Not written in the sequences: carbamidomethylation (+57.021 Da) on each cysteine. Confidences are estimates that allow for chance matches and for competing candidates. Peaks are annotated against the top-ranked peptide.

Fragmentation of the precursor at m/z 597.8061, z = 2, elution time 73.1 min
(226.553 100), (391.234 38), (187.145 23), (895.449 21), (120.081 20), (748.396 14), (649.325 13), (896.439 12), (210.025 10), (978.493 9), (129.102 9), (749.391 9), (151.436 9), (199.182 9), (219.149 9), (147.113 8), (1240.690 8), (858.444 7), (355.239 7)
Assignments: 147.113: y1+, 391.234: y3+, 649.325: y5+, 748.396: y6+, 895.449: y7+, 129.102: y1-H2O+, 120.081: imm. F
Candidate sequences:
1) ADIFVEEPFK (prob. 0.99)
PTMs: none
Precursor error: +0.7 ppm
Cleavages seen: 5 of 9
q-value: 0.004
Taxon: Fervidobacterium changbaicum
Residues whose order the peaks leave open: A1-I3, P8-F9

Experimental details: Taxon: Fervidobacterium changbaicum. Recorded for this sample: strain: CBS-1; genome: CP026721. The digesting enzyme was trypsin. Recorded on Orbitrap Exploris 480.